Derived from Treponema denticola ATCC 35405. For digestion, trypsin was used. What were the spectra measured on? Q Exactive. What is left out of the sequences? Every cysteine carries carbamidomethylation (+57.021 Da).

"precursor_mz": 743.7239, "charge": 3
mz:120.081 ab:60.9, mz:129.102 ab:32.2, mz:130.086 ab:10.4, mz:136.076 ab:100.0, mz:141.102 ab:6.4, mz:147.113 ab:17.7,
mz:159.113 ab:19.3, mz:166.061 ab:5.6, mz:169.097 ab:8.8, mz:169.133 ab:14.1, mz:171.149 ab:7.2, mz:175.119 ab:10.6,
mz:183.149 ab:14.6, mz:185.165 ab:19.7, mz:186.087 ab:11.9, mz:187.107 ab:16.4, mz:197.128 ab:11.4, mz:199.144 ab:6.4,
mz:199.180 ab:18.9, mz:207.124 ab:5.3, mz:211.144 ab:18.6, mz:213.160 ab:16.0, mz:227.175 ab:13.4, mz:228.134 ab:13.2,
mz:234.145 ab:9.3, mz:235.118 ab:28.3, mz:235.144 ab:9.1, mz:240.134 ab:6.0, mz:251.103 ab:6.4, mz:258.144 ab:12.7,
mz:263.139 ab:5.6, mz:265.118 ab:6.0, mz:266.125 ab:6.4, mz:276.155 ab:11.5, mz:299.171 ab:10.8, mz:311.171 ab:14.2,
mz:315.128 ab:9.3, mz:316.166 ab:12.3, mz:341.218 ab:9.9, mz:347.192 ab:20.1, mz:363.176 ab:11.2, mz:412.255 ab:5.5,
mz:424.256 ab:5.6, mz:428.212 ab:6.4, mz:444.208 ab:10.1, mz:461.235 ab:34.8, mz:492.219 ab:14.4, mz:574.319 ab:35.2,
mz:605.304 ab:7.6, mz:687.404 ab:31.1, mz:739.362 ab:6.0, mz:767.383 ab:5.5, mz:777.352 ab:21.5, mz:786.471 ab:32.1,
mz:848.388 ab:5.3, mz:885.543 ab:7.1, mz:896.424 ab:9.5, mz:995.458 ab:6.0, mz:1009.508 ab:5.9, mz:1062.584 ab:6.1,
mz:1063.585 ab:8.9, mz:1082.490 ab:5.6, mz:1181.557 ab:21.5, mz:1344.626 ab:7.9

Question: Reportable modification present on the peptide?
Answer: No, nothing to report.

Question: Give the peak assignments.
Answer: y(1) +K = 147.113, y(2) +E = 276.155, y(3) +A = 347.192, y(4) +N = 461.235, y(5) +I = 574.319, y(6) +I = 687.404, y(7) +V = 786.471, y(8) +V = 885.543, b(2) +VS = 187.107, b(7) = 767.383, b(8) +E = 896.424, b(9) +I = 1009.508, b(11) +GD = 1181.557, b(12) +Y = 1344.626, y(1)-H2O = 129.102, y(1)-NH3 = 130.086, y(2)-H2O = 258.144, y(4)-NH3 = 444.208, b(2)-H2O = 169.097, b(3)-H2O = 316.166, a(2) = 159.113, internal VV-CO = 171.149, internal VI-CO = 185.165, internal NA = 186.087, internal VV = 199.144, internal II-CO = 199.180, internal PH-CO = 207.124, internal VI = 213.160, internal II = 227.175, internal IN = 228.134, internal PH = 235.118, internal YV-CO = 235.144, internal YV = 263.139, internal HQ = 266.125, internal INA = 299.171, internal NAE = 315.128, internal IIN = 341.218, internal PHQ = 363.176, internal IINA = 412.255, internal QEIG = 428.212, internal PHQE = 492.219, internal PHQEI = 605.304, F immonium = 120.081, Y immonium = 136.076

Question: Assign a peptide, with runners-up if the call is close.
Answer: VSFAPHQEIGDYVVIINAEK
Confidence: confident

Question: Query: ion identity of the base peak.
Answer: Ion: Y immonium. m/z: 136.076. Corresponds to the immonium ion of tyrosine.

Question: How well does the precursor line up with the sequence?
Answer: Calculation gives m/z 743.7232, hence an error of +1.0 ppm.

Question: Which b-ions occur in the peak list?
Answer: b2, b7, b8, b9, b11 and b12.

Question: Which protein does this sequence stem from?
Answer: Large ribosomal subunit protein uL13 (rplM, Q73PE7), residues 42 to 61.